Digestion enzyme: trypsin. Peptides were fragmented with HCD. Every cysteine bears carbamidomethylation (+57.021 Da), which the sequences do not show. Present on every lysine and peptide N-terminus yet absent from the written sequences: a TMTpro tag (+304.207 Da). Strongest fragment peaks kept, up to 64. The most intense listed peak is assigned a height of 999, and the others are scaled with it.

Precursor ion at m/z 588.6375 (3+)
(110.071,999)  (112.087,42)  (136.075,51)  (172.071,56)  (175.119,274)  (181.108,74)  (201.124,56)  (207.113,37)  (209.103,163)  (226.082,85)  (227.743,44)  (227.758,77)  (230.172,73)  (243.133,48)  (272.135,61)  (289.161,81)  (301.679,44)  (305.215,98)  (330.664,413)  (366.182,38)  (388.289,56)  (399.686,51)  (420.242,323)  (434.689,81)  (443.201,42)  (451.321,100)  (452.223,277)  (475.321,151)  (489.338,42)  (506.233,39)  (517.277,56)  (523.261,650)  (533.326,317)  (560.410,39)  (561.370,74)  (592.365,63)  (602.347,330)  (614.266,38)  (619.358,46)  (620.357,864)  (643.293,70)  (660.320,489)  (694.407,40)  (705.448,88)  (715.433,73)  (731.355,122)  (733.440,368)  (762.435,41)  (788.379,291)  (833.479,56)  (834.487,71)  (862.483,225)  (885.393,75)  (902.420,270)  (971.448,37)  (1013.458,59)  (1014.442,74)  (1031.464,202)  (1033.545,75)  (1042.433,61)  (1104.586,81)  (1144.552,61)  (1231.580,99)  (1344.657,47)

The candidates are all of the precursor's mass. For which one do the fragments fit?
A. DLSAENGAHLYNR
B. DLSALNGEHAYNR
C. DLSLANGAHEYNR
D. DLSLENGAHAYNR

Selected: D, DLSLENGAHAYNR. Looking at matched b and y ions, we get 9 for A, 13 for B, 11 for C and 21 for D.

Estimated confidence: 0.99
Assignments: 110.071 imm H, 112.087 imm R-NH3, 136.075 imm Y, 172.071 internal NG, 175.119 y1, 181.108 internal AH-CO, 201.124 internal LS, 209.103 internal AH, 243.133 internal LE, 272.135 y2-NH3, 289.161 y2, 305.215 tag ion, 330.664 y5²⁺, 366.182 y6²⁺, 420.242 b1, 443.201 y8-NH3²⁺, 452.223 y3, 506.233 y4-NH3, 523.261 y4, 533.326 b2, 592.365 a3, 602.347 b3-H2O, 620.357 b3, 643.293 y5-NH3, 660.320 y5, 705.448 a4, 715.433 b4-H2O, 731.355 y6, 733.440 b4, 788.379 y7, 834.487 a5, 862.483 b5, 885.393 y8-NH3, 902.420 y8, 1013.458 y9-H2O, 1014.442 y9-NH3, 1031.464 y9, 1033.545 b7, 1104.586 b8, 1144.552 y10, 1231.580 y11, 1344.657 y12